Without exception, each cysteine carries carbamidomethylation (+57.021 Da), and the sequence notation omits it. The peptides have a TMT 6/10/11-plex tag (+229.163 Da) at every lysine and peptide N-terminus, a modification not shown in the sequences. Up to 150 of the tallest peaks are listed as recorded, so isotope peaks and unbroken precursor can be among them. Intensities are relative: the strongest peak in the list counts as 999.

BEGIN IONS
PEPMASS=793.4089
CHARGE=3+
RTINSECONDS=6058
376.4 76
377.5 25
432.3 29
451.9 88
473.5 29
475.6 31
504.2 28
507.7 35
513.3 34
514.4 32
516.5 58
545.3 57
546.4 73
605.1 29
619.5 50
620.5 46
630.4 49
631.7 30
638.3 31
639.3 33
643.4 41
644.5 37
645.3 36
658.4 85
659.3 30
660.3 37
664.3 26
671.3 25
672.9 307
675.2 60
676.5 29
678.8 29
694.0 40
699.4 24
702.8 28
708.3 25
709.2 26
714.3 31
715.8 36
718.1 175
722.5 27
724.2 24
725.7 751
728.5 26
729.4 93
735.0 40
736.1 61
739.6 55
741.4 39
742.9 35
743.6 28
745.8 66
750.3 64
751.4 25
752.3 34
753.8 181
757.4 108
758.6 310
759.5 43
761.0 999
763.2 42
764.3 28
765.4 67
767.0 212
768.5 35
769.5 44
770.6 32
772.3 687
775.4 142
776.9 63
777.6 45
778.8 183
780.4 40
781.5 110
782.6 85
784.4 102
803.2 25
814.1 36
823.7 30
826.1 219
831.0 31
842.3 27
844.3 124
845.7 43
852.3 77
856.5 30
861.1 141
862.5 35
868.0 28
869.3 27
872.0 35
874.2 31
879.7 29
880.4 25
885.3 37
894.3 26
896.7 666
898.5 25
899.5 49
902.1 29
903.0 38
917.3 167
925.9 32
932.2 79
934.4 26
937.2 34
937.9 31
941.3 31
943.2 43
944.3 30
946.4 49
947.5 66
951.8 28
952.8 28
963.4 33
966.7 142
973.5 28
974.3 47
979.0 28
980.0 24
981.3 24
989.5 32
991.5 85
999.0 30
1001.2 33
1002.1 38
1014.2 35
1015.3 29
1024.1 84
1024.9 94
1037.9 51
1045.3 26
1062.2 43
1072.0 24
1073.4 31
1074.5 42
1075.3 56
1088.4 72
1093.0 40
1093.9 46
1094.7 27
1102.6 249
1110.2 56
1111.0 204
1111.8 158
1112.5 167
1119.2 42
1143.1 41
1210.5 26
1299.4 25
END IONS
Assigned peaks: 451.9 (y7^2), 861.1 (y15^2), 1024.9 (y18^2 +TLL), 432.3 (b2 +TT), 545.3 (b3 +L), 658.4 (b4 +L), 991.5 (b7 +EGF), 1102.6 (b18^2), 917.3 (b15^2 or y16^2), 659.3 (b4 M+1)
Likeliest peptide: TTLLEGFAGVEEAREQNER, probability 99%
Elemental formula: C98[13C]4H165N28[15N]O36; Calculated monoisotopic mass: 2377.2077 Da; Intensity explained: 9%; Cleavages seen: 7 of 18; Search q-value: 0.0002; Protein match: Nuclear pore complex protein Nup214 (NUP214, P35658); Organism: Homo sapiens; Order not shown by the fragments: E5-F7, A8-E12, A13-E18

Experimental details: Source species: Homo sapiens. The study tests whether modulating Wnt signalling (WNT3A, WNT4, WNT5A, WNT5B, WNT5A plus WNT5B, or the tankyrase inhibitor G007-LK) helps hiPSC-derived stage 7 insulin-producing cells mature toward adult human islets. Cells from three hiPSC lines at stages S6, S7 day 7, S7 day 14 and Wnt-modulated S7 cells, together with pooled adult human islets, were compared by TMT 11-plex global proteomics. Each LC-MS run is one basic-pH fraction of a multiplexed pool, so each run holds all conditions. Sample details: run type: fraction series; material: hiPSC-derived pancreatic endocrine cells and adult pancreatic islets (mixed in TMT pool); extract: basic pH reversed-phase peptide fraction. enzyme=trypsin. Precursors were fragmented using CID; instrument: Orbitrap Fusion. Fragment m/z values are accurate only to about 0.5.